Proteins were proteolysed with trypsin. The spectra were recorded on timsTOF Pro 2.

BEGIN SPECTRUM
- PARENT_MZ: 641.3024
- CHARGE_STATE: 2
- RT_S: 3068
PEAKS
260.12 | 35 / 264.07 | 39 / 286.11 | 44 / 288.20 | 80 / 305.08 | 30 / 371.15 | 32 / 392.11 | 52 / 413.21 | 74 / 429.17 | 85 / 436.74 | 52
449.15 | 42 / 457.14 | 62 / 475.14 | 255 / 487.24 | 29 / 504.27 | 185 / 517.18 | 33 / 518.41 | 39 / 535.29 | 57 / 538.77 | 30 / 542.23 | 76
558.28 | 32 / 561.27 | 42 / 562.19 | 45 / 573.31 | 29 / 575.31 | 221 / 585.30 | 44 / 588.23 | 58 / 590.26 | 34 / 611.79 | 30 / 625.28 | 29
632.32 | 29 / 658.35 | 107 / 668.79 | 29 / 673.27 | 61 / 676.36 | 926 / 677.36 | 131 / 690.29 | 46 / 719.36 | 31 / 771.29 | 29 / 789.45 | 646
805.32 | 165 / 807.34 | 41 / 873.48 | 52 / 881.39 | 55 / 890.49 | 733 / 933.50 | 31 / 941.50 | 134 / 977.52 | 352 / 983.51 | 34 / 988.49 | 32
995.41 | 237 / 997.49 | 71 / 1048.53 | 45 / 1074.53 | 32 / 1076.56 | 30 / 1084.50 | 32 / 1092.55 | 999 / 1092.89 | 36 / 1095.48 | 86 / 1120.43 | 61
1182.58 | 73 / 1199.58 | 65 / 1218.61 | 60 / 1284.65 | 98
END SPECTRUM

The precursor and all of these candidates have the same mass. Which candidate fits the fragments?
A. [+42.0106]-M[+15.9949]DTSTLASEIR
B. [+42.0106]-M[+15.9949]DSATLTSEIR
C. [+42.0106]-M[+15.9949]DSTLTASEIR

Final answer: C, [+42.0106]-M[+15.9949]DSTLTASEIR. How many b and y ions does each candidate match? 7 for A, 7 for B and 10 for C.

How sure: very high, 99%
Peak identities:
  260.12 internal-TAS
  288.20 y2
  305.08 b2
  392.11 b3
  436.74 y8-H2O^2+
  475.14 b4-H2O
  487.24 y4-NH3
  504.27 y4
  558.28 y5-NH3
  575.31 y5
  588.23 b5-H2O
  658.35 y6-H2O
  676.36 y6
  789.45 y7
  873.48 y8-NH3
  890.49 y8
  977.52 y9
  1074.53 y10-H2O
  1092.55 y10